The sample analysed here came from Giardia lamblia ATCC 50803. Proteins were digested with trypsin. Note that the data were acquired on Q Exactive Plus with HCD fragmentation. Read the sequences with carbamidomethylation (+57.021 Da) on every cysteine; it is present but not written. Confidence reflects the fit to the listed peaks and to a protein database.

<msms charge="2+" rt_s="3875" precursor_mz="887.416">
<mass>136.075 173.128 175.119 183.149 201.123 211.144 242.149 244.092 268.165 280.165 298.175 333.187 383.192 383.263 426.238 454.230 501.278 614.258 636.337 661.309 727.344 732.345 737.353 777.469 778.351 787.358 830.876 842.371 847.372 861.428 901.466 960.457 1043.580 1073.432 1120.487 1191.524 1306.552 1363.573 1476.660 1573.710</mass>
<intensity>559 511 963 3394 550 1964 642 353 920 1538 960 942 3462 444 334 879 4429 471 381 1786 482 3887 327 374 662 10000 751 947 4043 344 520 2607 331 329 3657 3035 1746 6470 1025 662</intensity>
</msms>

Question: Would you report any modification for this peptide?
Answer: No reportable modification.

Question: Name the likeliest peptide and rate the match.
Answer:
- LSPLGDACLDACPAGTR: almost certain

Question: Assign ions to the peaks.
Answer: {"a2": 173.13, "y1": 175.12, "internal PL-CO": 183.15, "b2": 201.12, "internal PL": 211.14, "internal GDA": 244.09, "internal PLG": 268.17, "b3-H2O": 280.17, "b3": 298.18, "y3": 333.19, "internal PLGD": 383.19, "internal PLGDA": 454.23, "y5": 501.28, "internal PLGDAC": 614.26, "b7-H2O": 636.34, "y6": 661.31, "y7": 732.35, "y15-H2O++": 778.35, "y15++": 787.36, "y16++": 830.88, "y8": 847.37, "y9": 960.46, "y10": 1120.49, "y11": 1191.52, "y12": 1306.55, "y13": 1363.57, "y14": 1476.66, "y15": 1573.71}

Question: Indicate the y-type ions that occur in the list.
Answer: y1, y3, y5, y6, y7, y8, y9, y10, y11, y12, y13, y14, y15 and y16.

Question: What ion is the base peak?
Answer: m/z 787.358 is assigned as y15++, that is, the last 15 residues (PLGDACLDACPAGTR), charge 2+.

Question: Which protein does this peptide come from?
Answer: VSP AS8 (GL50803_0040591, A0A644F515, Giardia intestinalis), residues 322 to 338 (not unique: other genes encoding it, 2).